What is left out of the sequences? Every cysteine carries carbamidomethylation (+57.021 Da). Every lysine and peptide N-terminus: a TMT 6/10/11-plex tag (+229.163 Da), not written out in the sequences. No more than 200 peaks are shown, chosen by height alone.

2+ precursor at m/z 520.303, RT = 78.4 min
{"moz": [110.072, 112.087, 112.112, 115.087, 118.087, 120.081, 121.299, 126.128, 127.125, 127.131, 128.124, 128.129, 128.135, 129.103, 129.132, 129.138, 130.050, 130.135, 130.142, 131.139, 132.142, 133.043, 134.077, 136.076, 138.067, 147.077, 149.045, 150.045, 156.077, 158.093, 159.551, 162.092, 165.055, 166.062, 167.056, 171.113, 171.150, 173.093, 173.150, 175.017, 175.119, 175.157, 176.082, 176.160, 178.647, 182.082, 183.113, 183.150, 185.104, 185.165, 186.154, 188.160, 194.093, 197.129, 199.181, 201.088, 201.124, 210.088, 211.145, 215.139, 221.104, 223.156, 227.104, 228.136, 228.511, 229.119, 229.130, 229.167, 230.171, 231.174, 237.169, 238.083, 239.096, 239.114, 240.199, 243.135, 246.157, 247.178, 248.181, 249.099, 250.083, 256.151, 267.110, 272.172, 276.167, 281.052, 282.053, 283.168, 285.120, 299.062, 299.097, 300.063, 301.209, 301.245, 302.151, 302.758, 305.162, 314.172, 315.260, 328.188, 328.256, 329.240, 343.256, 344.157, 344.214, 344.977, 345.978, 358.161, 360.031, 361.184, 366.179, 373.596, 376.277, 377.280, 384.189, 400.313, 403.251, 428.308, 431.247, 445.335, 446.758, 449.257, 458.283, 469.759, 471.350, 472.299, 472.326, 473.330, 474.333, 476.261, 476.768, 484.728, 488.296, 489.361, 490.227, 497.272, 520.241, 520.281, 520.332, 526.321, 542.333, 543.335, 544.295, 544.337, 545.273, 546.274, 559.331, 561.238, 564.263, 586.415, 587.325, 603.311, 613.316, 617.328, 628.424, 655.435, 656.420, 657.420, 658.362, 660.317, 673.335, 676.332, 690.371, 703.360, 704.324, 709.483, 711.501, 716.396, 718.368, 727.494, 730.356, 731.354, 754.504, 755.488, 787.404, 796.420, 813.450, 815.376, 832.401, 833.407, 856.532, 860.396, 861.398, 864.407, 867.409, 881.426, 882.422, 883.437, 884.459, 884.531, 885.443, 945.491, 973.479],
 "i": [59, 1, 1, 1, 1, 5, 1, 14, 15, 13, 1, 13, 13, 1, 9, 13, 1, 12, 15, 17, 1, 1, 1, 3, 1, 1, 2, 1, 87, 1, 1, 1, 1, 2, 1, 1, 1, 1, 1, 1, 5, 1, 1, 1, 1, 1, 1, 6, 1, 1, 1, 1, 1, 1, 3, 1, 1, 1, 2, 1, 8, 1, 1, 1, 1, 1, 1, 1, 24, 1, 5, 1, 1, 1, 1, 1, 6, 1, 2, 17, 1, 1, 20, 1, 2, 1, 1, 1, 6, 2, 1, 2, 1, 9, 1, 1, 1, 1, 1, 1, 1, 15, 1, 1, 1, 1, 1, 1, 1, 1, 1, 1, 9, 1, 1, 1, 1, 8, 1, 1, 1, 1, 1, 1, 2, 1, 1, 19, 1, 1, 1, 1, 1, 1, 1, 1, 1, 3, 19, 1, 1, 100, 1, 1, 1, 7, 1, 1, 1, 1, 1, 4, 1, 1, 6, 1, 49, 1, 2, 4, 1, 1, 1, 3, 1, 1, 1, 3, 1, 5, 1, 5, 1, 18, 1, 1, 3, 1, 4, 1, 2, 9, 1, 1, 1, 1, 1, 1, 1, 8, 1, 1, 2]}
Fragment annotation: H immonium (110.07) | tag reporter (126.13) | tag reporter (127.13) | tag reporter (127.13) | tag reporter (128.12) | tag reporter (128.13) | tag reporter (128.14) | tag reporter (129.13) | tag reporter (129.14) | tag reporter (130.14) | tag reporter (130.14) | tag reporter (131.14) | tag reporter iso1 (132.14) | y1-H2O (138.07) | y1 (156.08) | int DL-CO (201.12) | int DL (229.12) | whole tag (230.17) | whole tag iso1 (231.17) | y2-H2O (267.11) | y2 (285.12) | a1 (301.25) | int VDL (328.19) | b1 (329.24) | y3-H2O (366.18) | y3 (384.19) | a2 (400.31) | b2 (428.31) | y4 (497.27) | b3 (543.34) | b3 iso1 (544.34) | a4 (628.42) | b4 (656.42) | b4 iso1 (657.42) | a5 (727.49) | b5 (755.49) | a6 (856.53) | b6 (884.53)
Candidate: VVDLVEH
Certainty: secure
Chemical formula: C44[13C]4H79N10[15N]O14
Share of listed intensity explained: 69%
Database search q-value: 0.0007
Measured neutral mass: 1038.591 Da
Stretches of unproven order: none

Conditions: Species sampled: Saccharomyces cerevisiae. Sample conditions: strain: BY4743 (diploid); material: isolated nuclei. Proteolysis was carried out with trypsin. Acquired on Q Exactive.